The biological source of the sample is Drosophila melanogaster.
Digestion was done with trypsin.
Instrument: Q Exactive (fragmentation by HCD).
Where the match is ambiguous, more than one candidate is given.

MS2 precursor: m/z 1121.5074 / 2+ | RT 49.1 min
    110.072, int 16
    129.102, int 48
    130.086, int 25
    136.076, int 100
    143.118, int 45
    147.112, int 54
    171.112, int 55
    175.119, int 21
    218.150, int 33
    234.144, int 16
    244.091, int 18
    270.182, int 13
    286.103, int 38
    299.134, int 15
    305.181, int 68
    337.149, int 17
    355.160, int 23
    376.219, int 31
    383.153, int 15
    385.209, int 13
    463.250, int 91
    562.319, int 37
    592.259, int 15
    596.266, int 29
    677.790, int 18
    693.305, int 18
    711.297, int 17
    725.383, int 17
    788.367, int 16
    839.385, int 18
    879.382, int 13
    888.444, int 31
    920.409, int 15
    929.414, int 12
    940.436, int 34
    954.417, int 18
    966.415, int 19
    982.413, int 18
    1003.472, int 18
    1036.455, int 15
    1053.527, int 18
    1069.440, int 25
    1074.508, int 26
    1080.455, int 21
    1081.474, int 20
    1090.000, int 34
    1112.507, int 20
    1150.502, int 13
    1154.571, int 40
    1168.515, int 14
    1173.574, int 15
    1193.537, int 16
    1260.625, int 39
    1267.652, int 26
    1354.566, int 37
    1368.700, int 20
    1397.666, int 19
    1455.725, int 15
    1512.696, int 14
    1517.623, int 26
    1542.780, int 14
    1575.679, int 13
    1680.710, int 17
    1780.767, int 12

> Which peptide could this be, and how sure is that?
{"AVVDESEDHSVADYYVSASAK": "99%"}

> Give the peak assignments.
H immonium (110.072), y1-H2O (129.102), y1-NH3 (130.086), Y immonium (136.076), a2 (143.118), y1 (147.112), b2 (171.112), y2 (218.150), b3 (270.182), y3 (305.181), y4 (376.219), b4 (385.209), y5 (463.250), y6 (562.319), b13^2+ (677.790), y7 (725.383), y8 (888.444), y17-H2O^2+ (920.409), y17^2+ (929.414), a9 (954.417), b9 (982.413), y9 (1003.472), y19^2+ (1036.455), b10 (1069.440), y10 (1074.508), precursor-H2O^2+ (1112.507), b11-H2O (1150.502), b11 (1168.515), y11 (1173.574), b13 (1354.566), y13 (1397.666), y14 (1512.696), b14 (1517.623), b15 (1680.710)

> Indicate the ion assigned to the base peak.
For m/z 136.076, the assignment is Y immonium: the immonium ion of tyrosine.

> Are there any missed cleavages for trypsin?
No missed sites.